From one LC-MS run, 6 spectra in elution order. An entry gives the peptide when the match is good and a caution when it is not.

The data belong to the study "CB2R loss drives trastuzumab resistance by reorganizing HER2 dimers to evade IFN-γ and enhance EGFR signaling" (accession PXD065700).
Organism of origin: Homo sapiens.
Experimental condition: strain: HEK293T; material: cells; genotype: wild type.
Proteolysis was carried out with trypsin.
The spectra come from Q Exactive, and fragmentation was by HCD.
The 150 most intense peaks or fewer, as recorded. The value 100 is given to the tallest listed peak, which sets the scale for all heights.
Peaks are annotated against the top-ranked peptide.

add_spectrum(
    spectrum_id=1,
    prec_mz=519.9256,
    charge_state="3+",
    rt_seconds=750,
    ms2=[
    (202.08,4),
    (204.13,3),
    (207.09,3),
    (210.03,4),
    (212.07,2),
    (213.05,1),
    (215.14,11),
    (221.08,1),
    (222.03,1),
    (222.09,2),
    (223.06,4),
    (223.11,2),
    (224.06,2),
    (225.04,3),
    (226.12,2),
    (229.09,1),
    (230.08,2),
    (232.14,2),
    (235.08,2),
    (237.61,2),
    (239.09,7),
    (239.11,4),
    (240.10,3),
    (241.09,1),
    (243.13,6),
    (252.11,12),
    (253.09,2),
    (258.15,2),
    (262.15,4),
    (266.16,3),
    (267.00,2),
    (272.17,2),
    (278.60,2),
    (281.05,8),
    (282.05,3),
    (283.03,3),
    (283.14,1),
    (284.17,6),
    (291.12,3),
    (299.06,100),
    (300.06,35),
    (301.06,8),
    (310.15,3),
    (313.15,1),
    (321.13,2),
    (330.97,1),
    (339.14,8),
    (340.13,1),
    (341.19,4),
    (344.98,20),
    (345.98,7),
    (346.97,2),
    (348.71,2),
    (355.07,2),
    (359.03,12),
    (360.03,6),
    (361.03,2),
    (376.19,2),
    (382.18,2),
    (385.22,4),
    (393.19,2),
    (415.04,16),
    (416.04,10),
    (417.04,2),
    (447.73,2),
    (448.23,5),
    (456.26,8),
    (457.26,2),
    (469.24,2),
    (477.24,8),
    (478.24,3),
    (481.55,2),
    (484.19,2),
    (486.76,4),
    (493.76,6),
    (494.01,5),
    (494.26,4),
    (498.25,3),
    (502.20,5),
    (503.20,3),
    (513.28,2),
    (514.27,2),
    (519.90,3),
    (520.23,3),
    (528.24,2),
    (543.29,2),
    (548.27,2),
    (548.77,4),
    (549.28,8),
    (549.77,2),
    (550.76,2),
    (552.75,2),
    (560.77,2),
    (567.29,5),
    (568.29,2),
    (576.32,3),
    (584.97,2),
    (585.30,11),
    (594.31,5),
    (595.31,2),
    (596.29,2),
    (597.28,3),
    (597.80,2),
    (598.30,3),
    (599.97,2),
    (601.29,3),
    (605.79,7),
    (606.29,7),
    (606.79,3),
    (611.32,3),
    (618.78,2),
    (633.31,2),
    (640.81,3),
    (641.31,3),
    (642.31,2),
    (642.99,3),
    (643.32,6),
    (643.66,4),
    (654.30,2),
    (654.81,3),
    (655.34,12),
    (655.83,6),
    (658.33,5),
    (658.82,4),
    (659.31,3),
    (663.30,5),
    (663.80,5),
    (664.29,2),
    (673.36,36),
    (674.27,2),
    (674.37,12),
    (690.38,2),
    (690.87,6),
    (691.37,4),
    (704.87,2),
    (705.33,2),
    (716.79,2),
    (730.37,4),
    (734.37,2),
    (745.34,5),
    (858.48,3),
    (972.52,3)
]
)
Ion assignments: 262.15 is y2, 376.19 is y3, 477.24 is y4, 576.32 is y5, 673.36 is y6, 858.48 is y7, 972.52 is y8, 486.76 is y8^2+, 601.29 is y10^2+, 658.33 is y11^2+, 243.13 is b2, 215.14 is a2, 674.37 is y6 isotope
Interpretation: LENNDNK[Carbamidomethyl]PVTNSR, probability 75%

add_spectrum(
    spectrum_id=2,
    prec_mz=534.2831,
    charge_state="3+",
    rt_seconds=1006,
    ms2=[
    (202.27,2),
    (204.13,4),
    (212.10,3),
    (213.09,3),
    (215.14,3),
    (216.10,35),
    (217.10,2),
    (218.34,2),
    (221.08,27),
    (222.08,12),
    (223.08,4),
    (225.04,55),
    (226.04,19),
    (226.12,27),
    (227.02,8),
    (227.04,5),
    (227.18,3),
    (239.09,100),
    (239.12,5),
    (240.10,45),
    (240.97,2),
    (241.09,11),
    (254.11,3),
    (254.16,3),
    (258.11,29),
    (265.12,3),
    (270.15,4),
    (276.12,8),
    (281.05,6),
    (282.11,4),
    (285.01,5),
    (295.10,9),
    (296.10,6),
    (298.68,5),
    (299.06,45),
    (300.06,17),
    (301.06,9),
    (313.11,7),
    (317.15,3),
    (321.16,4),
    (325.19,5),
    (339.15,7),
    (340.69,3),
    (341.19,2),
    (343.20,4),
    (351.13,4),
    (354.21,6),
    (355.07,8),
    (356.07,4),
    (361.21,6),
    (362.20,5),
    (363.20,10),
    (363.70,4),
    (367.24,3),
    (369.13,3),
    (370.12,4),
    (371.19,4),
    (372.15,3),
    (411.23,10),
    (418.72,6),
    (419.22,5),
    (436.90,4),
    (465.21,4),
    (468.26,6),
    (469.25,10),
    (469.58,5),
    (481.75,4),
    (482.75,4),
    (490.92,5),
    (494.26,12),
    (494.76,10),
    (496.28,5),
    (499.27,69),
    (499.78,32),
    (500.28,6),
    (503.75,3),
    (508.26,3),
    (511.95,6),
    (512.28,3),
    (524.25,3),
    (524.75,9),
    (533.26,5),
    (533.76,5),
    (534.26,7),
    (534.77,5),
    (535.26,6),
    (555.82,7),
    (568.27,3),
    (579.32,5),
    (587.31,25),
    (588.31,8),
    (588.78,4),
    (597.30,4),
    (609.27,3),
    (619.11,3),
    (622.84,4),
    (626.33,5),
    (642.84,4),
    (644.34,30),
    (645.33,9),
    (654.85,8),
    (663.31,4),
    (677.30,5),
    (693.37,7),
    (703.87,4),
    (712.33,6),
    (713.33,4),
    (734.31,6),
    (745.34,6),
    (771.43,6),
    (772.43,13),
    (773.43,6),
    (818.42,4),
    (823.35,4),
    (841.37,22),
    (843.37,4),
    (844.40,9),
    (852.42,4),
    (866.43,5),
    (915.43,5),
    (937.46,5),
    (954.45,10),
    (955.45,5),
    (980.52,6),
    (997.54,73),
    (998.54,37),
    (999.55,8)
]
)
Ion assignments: 362.20 is y3, 587.31 is y5, 772.43 is y6, 997.54 is y8, 499.27 is y8^2+, 555.82 is y9^2+, 693.37 is y12^2+, 216.10 is b2, 317.15 is b3, 980.52 is y8-17, 258.11 is internal TSS-18, 276.12 is internal TSS, 411.23 is internal PQK[Carbamidomethyl], 512.28 is internal K[Carbamidomethyl]PQT, 217.10 is b2 isotope, 499.78 is y8^2+ isotope, 500.28 is y8^2+ 2nd isotope, 998.54 is y8 isotope, 999.55 is y8 2nd isotope
Interpretation: SQTSSIPQK[Carbamidomethyl]PQTNK, probability 50%; or SQTSSIPQKPQTNK[Carbamidomethyl], probability 10%
The site of the modification is ambiguous.

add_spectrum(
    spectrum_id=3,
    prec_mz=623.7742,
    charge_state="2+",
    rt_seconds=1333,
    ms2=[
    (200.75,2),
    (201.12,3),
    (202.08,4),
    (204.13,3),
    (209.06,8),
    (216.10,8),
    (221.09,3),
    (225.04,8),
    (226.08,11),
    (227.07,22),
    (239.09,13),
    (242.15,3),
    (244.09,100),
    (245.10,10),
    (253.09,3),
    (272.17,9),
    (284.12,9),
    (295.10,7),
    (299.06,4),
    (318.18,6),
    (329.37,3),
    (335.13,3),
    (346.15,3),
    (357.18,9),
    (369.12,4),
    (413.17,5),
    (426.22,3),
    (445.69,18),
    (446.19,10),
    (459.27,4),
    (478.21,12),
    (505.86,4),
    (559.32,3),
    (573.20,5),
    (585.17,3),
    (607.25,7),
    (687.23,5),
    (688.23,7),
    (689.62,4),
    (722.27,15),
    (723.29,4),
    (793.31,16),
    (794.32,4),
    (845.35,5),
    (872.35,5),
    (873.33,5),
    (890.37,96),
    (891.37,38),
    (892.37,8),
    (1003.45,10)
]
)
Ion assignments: none made
Interpretation: unassigned

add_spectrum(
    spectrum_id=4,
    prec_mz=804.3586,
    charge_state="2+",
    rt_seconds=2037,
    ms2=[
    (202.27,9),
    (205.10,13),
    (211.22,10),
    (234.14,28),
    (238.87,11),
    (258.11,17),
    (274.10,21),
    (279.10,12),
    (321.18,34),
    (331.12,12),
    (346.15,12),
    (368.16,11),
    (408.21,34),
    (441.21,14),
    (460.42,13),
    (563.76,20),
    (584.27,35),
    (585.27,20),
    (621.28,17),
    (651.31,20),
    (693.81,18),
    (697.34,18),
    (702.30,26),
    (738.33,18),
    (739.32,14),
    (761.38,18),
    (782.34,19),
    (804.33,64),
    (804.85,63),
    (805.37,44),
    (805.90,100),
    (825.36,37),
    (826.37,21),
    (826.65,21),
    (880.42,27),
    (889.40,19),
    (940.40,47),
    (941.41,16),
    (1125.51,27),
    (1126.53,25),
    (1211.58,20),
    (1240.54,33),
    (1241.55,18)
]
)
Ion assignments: 234.14 is y2, 321.18 is y3, 408.21 is y4, 651.31 is y6, 738.33 is y7, 825.36 is y8, 940.40 is y9, 1125.51 is y10, 1240.54 is y11, 702.30 is y12^2+, 205.10 is b2, 368.16 is b3, 279.10 is internal YD, 826.37 is y8 isotope, 941.41 is y9 isotope, 1241.55 is y11 isotope
Interpretation: GFYDK[Carbamidomethyl]DSSGWSSSK, probability 70%

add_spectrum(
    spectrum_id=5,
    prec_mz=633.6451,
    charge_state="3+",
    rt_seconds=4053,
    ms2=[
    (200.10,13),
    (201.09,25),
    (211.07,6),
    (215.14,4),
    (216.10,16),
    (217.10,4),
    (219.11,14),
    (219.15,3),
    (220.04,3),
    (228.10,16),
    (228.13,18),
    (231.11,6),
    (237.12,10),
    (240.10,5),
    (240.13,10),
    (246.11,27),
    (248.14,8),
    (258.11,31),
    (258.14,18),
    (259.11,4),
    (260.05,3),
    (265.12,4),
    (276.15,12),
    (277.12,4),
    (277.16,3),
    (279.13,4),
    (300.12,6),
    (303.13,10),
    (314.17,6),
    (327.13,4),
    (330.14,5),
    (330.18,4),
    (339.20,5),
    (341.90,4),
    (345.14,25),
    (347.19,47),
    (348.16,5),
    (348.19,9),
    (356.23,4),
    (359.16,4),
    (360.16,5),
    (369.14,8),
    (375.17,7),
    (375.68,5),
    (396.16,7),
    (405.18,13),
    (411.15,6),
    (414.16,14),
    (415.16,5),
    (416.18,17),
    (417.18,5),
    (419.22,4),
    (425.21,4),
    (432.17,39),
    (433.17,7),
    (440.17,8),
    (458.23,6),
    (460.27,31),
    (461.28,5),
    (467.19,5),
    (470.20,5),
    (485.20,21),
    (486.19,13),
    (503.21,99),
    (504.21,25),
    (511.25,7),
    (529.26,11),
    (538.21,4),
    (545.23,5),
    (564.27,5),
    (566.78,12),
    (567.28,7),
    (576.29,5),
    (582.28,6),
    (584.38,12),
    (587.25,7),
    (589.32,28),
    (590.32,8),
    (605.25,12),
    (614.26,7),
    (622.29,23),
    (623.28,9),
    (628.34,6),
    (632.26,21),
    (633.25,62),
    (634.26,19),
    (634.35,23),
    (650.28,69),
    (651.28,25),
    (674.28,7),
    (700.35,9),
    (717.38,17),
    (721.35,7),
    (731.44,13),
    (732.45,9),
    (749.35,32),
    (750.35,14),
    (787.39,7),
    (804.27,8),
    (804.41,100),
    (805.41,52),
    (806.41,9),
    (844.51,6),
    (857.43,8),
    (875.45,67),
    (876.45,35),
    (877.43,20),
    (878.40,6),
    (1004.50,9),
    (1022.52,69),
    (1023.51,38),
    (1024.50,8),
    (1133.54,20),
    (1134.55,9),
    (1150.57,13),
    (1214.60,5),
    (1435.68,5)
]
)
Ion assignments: 276.15 is y2, 347.19 is y3, 460.27 is y4, 589.32 is y5, 717.38 is y6, 804.41 is y7, 875.45 is y8, 1022.52 is y9, 1150.57 is y10, 246.11 is b2, 303.13 is b3, 432.17 is b4, 503.21 is b5, 650.28 is b6, 749.35 is b7, 258.14 is y2-18, 700.35 is y6-17, 857.43 is y8-18, 1004.50 is y9-18, 1133.54 is y10-17, 566.78 is y10-18^2+, 228.10 is b2-18, 414.16 is b4-18, 485.20 is b5-18, 721.35 is a7, 201.09 is internal EA, 216.10 is internal SQ, 219.11 is internal AF, 228.13 is internal VQ, 240.10 is internal QE-18, 258.11 is internal QE, 314.17 is internal EIA, 327.13 is internal SQE-18, 330.14 is internal EAF-18, 345.14 is internal SQE, 348.16 is internal EAF, 359.16 is internal TGEA, 405.18 is internal GEAF, 416.18 is internal ASQE, 259.11 is internal QE isotope, 277.16 is y2 isotope, 348.19 is y3 isotope, 433.17 is b4 isotope, 461.28 is y4 isotope, 504.21 is b5 isotope, 567.28 is y10-18^2+ isotope, 590.32 is y5 isotope, 651.28 is b6 isotope, 750.35 is b7 isotope, 805.41 is y7 isotope, 806.41 is y7 2nd isotope, 876.45 is y8 isotope, 1023.51 is y9 isotope, 1134.55 is y10-17 isotope
Interpretation: [Carbamidomethyl]-STGEAFVQFASQEIAEK, probability 70%

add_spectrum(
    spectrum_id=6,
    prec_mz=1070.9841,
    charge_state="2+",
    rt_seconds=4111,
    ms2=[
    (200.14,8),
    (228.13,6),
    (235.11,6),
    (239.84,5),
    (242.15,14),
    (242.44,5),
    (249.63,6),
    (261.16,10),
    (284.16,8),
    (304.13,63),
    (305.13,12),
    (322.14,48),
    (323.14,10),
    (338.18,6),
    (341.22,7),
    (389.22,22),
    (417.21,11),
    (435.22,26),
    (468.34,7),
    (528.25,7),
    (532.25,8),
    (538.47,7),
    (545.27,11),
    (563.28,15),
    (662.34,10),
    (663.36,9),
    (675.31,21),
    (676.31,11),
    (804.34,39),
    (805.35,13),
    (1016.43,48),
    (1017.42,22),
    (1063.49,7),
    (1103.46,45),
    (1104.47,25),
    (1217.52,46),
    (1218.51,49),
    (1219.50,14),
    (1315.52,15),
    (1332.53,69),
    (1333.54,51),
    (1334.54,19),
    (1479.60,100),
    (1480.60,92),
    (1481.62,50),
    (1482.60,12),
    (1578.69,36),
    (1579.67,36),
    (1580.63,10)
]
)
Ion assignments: 338.18 is y2, 675.31 is y5, 804.34 is y6, 1016.43 is y8, 1103.46 is y9, 1217.52 is y10, 1332.53 is y11, 1479.60 is y12, 1578.69 is y13, 322.14 is b3, 435.22 is b4, 563.28 is b5, 662.34 is b6, 1315.52 is y11-17, 304.13 is b3-18, 417.21 is b4-18, 545.27 is b5-18, 200.14 is internal QV-28, 228.13 is internal QV, 235.11 is internal SF, 242.15 is internal LQ, 261.16 is internal FL, 341.22 is internal LQV, 389.22 is internal FLQ, 305.13 is b3-18 isotope, 323.14 is b3 isotope, 676.31 is y5 isotope, 805.35 is y6 isotope, 1017.42 is y8 isotope, 1104.47 is y9 isotope, 1333.54 is y11 isotope, 1334.54 is y11 2nd isotope, 1480.60 is y12 isotope, 1481.62 is y12 2nd isotope
Interpretation: SSFLQVFN[Deamidated]NSPDESSYYR, probability 50%; or SSFLQVFNN[Deamidated]SPDESSYYR, probability 45%
The site of the modification is ambiguous.
Source protein: Protein transport protein Sec23A (SEC23A, Q15436)